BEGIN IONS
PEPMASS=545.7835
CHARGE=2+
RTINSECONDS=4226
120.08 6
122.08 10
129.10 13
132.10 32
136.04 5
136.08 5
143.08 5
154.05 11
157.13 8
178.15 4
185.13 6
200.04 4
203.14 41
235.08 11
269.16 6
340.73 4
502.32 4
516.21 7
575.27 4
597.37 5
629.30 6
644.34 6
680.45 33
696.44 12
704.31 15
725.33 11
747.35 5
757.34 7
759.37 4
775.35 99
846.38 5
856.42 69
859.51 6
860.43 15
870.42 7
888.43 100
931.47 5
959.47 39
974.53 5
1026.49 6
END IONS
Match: KMWEEAIAL
Confidence in the match: 0.99
Could also be: none
Modifications: none
Molecular formula: C50H79N11O14S
Intensity explained: 59%
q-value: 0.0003
Protein's organism: Homo sapiens
Neutral mass: 1089.552 Da
Fragment assignments: 132.10 [y1]; 203.14 [y2]; 575.27 [b4]; 704.31 [b5]; 775.35 [b6]; 888.43 [b7]; 959.47 [b8]; 185.13 [y2-H2O]; 757.34 [b6-H2O]; 870.42 [b7-H2O]; 747.35 [a6]; 860.43 [a7]; 931.47 [a8]; 516.21 [int(WEEA)]

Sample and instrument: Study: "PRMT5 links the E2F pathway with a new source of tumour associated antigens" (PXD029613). Organism of origin: Homo sapiens. Sample conditions: strain: HCT116; material: colon cancer cells. No enzymatic digestion preceded the measurement of these peptides. MS instrument: Orbitrap Fusion Lumos.